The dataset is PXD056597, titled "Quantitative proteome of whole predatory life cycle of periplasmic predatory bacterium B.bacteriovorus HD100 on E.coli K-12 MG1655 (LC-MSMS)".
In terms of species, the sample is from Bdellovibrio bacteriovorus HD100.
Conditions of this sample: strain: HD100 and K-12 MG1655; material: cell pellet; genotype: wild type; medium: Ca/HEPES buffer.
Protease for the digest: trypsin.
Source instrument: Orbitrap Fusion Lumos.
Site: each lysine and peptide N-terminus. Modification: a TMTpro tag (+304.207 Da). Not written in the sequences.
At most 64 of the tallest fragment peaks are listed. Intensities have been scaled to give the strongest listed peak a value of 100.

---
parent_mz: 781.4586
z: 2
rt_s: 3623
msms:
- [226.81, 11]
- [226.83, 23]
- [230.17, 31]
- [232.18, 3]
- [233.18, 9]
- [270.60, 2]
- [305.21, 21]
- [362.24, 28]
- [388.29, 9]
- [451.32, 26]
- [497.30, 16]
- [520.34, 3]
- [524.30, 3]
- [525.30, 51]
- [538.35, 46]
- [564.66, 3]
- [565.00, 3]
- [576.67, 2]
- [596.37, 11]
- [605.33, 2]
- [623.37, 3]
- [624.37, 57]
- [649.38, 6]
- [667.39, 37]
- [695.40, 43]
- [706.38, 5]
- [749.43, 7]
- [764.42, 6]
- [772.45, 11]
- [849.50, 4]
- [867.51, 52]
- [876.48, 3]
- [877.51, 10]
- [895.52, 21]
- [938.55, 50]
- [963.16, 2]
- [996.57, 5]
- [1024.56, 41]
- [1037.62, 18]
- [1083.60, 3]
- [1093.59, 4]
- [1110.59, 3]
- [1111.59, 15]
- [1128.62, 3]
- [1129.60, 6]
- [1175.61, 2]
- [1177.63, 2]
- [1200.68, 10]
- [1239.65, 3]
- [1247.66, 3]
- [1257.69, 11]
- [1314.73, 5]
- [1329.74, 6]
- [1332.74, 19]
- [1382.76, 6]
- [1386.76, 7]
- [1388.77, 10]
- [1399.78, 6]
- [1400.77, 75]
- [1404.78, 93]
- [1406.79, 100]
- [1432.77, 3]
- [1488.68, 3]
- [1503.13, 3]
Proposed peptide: GYVASLESK [0.99]
Mods: only the fixed ones | Precursor error: +1.1 ppm | Bond coverage: 7 of 8 | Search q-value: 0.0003 | Source protein: Tryptophan halogenase (prnA, Q6MN71) | Protein positions: 206-214 | Species: Bdellovibrio bacteriovorus | Neutral mass: 1560.903 Da | Order not shown by the fragments: S5-L6
Identified fragments: whole tag (305.21), b1 (362.24), y1 (451.32), a2 (497.30), y2-H2O (520.34), b2 (525.30), y2 (538.35), a3 (596.37), b3 (624.37), y3-H2O (649.38), y3 (667.39), b4 (695.40), b5-H2O (764.42), precursor-H2O++ (772.45), y5-H2O (849.50), y5 (867.51), b6-H2O (877.51), b6 (895.52), y6 (938.55), a7 (996.57), b7 (1024.56), y7 (1037.62), a8 (1083.60), b8-H2O (1093.59), b8 (1111.59), y8 (1200.68)